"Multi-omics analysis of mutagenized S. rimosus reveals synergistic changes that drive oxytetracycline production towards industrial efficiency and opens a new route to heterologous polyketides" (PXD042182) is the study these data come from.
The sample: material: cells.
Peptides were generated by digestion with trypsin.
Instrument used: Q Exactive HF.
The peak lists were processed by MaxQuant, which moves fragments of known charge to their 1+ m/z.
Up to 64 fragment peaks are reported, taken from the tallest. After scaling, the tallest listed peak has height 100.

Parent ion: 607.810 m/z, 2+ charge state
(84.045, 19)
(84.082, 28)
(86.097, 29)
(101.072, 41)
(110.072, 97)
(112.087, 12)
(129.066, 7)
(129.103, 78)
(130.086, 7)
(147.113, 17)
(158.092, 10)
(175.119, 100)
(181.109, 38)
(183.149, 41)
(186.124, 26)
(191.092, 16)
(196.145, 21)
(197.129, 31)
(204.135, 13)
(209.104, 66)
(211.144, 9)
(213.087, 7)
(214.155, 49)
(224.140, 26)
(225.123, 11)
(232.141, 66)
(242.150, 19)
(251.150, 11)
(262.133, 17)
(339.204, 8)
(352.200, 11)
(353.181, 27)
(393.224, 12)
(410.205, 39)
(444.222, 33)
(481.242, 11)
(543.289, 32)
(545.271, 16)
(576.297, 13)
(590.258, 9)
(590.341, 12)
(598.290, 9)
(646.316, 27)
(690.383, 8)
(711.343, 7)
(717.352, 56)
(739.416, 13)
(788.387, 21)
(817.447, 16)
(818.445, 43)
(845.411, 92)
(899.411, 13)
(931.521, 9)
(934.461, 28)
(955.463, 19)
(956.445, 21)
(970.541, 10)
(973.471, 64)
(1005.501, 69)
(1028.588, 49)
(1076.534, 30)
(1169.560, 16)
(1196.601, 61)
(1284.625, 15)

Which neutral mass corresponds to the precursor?
A neutral mass of 1213.605 Da follows from (m/z − 1.00728) × 2.

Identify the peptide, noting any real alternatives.
QLQGAATTPDGR
Confidence in the match: 99%
Runners-up: none in contention

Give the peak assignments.
175.119 [y_1 +R], 232.141 [y_2 +G], 444.222 [y_4 +PD], 545.271 [y_5 +T], 646.316 [y_6 +T], 717.352 [y_7 +A], 788.387 [y_8 +A], 845.411 [y_9 +G], 973.471 [y_10 +Q], 242.150 [b_2 +QL], 158.092 [y_1-NH3], 955.463 [y_10-H2O], 956.445 [y_10-NH3], 224.140 [b_2-H2O], 225.123 [b_2-NH3], 352.200 [b_3-H2O], 353.181 [b_3-NH3], 410.205 [b_4-NH3], 481.242 [b_5-NH3], 101.072 [a_1], 214.155 [a_2], 129.066 [int. GA], 213.087 [int. PD], 84.045 [immonium Q-NH3], 86.097 [immonium L/I], 112.087 [immonium R-NH3]

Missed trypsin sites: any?
None present.

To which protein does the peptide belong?
nitrate reductase (quinone) (narG2, A0ABY3YUW8), residues 27 to 38.

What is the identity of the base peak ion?
The peak at m/z 175.119 is the ion y_1, which here means the last residue (R), charge 1+.